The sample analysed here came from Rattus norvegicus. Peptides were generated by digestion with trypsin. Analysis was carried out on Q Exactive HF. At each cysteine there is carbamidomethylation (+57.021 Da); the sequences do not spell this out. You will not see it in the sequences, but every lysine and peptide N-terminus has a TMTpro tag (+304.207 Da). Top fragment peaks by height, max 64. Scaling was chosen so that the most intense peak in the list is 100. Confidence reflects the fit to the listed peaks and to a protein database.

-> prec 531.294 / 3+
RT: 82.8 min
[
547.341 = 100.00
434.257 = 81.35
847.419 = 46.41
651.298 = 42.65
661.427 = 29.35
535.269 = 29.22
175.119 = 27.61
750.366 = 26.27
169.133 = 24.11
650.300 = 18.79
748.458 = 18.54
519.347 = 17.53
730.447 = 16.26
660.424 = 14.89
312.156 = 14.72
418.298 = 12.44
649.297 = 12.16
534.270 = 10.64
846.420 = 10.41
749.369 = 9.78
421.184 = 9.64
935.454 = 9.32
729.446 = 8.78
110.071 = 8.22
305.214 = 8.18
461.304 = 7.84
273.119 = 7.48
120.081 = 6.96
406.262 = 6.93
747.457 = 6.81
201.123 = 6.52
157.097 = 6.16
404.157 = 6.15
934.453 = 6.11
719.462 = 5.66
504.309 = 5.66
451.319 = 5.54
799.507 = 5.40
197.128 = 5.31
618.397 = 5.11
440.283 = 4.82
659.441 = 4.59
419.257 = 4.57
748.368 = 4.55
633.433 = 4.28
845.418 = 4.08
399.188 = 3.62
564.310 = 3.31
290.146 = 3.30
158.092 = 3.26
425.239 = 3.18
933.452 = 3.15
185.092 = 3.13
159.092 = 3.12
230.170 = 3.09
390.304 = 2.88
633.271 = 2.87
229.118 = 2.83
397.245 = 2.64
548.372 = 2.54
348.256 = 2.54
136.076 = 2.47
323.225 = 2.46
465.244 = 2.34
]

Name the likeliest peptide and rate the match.
EILSPVDIMDR, 99%

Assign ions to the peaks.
{"157.097": "SP-CO internal", "158.092": "y1-NH3", "169.133": "PV-CO internal", "175.119": "y1", "185.092": "SP internal", "197.128": "PV internal", "201.123": "LS internal", "229.118": "DI internal", "273.119": "y2-NH3", "290.146": "y2", "305.214": "tag ion", "312.156": "PVD internal", "397.245": "LSPV internal", "399.188": "SPVD internal", "404.157": "y3-NH3", "406.262": "a1", "421.184": "y3", "425.239": "PVDI internal", "434.257": "b1", "519.347": "a2", "534.270": "y4", "547.341": "b2", "649.297": "y5", "660.424": "b3", "719.462": "a4", "729.446": "b4-H2O", "747.457": "b4", "748.368": "y6", "845.418": "y7"}

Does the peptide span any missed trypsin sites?
None.

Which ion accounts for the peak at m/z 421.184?
The peak at m/z 421.184 is the ion y3, which here means the last 3 residues (MDR), charge 1+.